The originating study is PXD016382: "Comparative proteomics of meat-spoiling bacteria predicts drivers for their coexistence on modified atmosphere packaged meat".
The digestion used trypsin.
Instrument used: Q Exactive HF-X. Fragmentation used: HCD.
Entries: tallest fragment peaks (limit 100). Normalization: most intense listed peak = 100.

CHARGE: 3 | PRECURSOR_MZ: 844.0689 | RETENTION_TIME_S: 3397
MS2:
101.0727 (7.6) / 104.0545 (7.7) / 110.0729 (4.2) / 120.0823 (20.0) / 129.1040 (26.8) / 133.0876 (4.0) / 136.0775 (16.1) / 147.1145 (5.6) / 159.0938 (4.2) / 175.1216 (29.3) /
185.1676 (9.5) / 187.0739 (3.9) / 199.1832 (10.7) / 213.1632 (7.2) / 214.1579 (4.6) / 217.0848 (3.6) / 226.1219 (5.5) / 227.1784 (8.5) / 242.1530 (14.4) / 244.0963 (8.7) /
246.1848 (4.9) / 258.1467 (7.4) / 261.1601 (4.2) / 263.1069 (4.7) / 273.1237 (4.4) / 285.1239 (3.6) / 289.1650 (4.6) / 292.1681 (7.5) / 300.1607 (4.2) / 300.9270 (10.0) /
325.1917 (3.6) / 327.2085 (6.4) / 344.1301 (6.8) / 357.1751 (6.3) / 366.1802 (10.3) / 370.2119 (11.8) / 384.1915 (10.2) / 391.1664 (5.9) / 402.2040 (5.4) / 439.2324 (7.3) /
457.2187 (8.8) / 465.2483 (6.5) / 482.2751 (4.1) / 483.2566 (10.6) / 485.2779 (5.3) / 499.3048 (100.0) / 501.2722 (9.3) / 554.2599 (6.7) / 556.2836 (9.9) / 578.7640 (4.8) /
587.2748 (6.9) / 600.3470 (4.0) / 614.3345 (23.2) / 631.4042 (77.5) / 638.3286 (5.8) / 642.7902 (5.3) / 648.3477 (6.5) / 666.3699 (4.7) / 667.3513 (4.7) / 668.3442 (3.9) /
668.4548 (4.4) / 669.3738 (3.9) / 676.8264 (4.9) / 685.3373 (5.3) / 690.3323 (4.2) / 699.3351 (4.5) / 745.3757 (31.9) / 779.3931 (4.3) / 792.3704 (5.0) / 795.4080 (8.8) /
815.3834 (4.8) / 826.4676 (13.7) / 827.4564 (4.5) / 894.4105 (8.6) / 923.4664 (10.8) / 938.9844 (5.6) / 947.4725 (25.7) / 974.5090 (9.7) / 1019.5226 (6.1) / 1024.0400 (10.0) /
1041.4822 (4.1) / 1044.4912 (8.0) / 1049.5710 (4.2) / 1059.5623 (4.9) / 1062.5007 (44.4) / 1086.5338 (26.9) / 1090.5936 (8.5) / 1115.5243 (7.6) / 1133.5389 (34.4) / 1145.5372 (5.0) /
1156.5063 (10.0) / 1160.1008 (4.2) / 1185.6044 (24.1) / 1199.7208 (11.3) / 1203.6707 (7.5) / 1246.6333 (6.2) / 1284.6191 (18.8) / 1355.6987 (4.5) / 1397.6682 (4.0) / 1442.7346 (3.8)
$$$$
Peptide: YKGLGEMDFDQLADTTMDPINR [0.99]
Explained intensity: 48%
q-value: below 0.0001
Precursor neutral mass: 2529.185 Da
Stretches of unproven order: Y1-K2, G3-E6, P19-I20
Fragment matches: 101.0727 is imm(Q); 104.0545 is imm(M); 120.0823 is imm(F); 136.0775 is imm(Y); 175.1216 is y1; 187.0739 is int GE; 214.1579 is int QL-CO; 217.0848 is int DT; 242.1530 is int QL; 244.0963 is int DQ; 263.1069 is int DF; 289.1650 is y2; 292.1681 is b2; 300.1607 is int LGE; 325.1917 is int PIN; 344.1301 is int MDP; 391.1664 is int FDQ; 457.2187 is int MDPI; 482.2751 is y4-NH3; 499.3048 is y4; 578.7640 is b10^2; 614.3345 is y5; 642.7902 is b11^2; 648.3477 is b6; 690.3323 is b12-H2O^2; 699.3351 is b12^2; 745.3757 is y6; 779.3931 is b7; 792.3704 is b14^2; 894.4105 is b8; 947.4725 is y8; 1041.4822 is b9; 1044.4912 is y9-H2O; 1062.5007 is y9; 1115.5243 is y10-H2O; 1133.5389 is y10; 1156.5063 is b10; 1246.6333 is y11; 1397.6682 is b12
Likely co-fragmented peptide: GSVSAVVYQQLDYTR (2+), giving 402.2040 is b5; 439.2324 is y3; 501.2722 is b6; 554.2599 is y4; 600.3470 is b7; 667.3513 is y5; 795.4080 is y6; 923.4664 is y7; 1019.5226 is b10; 1086.5338 is y8; 1185.6044 is y9